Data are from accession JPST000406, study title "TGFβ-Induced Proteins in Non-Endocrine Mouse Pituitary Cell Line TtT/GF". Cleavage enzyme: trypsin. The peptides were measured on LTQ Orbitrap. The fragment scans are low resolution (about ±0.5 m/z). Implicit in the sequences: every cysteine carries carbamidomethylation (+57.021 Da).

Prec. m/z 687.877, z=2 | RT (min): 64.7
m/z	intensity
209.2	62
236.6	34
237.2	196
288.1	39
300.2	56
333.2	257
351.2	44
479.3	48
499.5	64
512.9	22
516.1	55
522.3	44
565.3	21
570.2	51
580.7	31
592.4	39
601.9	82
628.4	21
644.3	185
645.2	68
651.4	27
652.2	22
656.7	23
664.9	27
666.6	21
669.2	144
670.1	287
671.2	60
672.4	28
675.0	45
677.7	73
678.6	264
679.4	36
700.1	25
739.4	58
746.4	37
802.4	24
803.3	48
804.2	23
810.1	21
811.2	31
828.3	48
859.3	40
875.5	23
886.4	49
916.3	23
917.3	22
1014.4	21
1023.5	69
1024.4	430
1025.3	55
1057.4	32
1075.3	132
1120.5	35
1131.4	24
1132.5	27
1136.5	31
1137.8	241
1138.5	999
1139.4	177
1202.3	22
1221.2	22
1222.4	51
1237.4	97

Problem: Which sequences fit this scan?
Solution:
1) HVNPVQALSEFK(+6) - 99%

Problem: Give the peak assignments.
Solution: 237.2 = b2+ | 300.2 = y2+ | 333.2 = b3-H2O+ | 516.1 = y4+ | 678.6 = prec-H2O++ | 700.1 = y6+ | 746.4 = b7+ | 811.2 = y7-NH3+ | 828.3 = y7+ | 859.3 = b8+ | 1024.4 = y9+ | 1025.3 = y9+ isotope | 1057.4 = b10-H2O+ | 1075.3 = b10+ | 1120.5 = y10-H2O+ | 1138.5 = y10+ | 1139.4 = y10+ isotope | 1222.4 = b11+ | 1237.4 = y11+

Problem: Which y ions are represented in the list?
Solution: y2, y4, y6, y7, y9, y10 and y11.

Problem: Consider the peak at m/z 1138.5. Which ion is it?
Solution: m/z 1138.5 is identified as y10+, representing the last 10 residues (NPVQALSEFK), charge 1+.

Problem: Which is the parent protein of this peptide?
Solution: Catenin alpha-1 (Ctnna1, P26231), residues 890 to 901.